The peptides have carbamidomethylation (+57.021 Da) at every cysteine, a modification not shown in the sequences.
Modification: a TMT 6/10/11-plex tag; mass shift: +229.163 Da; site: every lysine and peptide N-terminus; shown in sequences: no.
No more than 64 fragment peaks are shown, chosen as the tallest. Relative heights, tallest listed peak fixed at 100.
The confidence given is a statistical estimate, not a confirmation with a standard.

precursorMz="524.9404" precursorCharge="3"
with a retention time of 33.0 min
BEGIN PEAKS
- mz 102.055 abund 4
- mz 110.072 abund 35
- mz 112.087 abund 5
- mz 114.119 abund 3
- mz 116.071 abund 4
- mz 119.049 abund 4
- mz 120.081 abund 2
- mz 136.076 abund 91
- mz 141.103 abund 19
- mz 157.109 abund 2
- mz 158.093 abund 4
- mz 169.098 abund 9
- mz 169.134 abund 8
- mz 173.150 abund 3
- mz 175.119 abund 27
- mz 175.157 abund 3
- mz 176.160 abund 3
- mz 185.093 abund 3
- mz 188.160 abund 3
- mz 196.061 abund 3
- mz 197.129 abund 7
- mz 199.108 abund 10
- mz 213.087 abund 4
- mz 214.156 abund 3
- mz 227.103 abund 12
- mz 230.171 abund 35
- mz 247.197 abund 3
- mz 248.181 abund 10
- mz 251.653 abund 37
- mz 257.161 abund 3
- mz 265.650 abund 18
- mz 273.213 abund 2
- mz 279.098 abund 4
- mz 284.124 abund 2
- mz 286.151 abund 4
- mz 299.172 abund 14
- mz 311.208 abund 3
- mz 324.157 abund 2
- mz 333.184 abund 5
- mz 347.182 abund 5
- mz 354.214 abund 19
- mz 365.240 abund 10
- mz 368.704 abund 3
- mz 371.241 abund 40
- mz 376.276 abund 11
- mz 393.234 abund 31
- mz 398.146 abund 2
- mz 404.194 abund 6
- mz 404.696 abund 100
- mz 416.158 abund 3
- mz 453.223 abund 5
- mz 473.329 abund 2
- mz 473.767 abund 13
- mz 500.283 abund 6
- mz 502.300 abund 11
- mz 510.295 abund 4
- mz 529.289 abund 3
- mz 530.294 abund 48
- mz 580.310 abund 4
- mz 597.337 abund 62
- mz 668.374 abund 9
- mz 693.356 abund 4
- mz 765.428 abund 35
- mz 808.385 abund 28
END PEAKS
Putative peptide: YHYDPAPEPVR
Assignment confidence: 99%
Could also be: -
Molecular formula: C70[13C]4H106N17[15N]O20 | Calculated monoisotopic mass: 1571.7935 Da | Precursor error: +3.7 ppm | Cleavages seen: 9 of 10 | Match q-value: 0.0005 | Source protein: LIM and SH3 domain protein 1 (LASP1, A0A669ELI5) | Taxon: Oreochromis niloticus | Cleavage: one end was not made by the enzyme
What each peak is: imm E 102.055 | imm H 110.072 | imm R-NH3 112.087 | imm Y 136.076 | int. PA-CO 141.103 | y1-H2O 157.109 | y1-NH3 158.093 | int. PA 169.098 | int. PV-CO 169.134 | y1 175.119 | int. DP-CO 185.093 | int. PV 197.129 | int. PE-CO 199.108 | int. DP 213.087 | int. PE 227.103 | tag ion 230.171 | y2-NH3 257.161 | b2^2 265.650 | int. YD 279.098 | int. DPA 284.124 | y5^2 299.172 | int. PEP 324.157 | b3^2 347.182 | y3-NH3 354.214 | a1 365.240 | y3 371.241 | b1 393.234 | b4^2 404.696 | int. HYD 416.158 | b5^2 453.223 | y4 500.283 | a2 502.300 | b2 530.294 | y5-NH3 580.310 | y5 597.337 | y6 668.374 | b3 693.356 | y7 765.428 | b4 808.385

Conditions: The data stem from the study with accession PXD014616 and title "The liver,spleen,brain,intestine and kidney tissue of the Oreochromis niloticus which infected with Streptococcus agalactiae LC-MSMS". This sample is of Oreochromis niloticus niloticus origin. Nile tilapia were infected with a virulent Streptococcus agalactiae strain (HN016) or its attenuated passage-derived strain (YM001), alongside uninfected controls, to study how the pathogen causes acute meningitis. Host tissues were analysed by TMT-labelled quantitative proteomics with high-pH peptide fractionation. Recorded for this sample: fraction: 5. Proteolysis was carried out with trypsin. The fragmentation method was HCD, and the measurements were made on Q Exactive.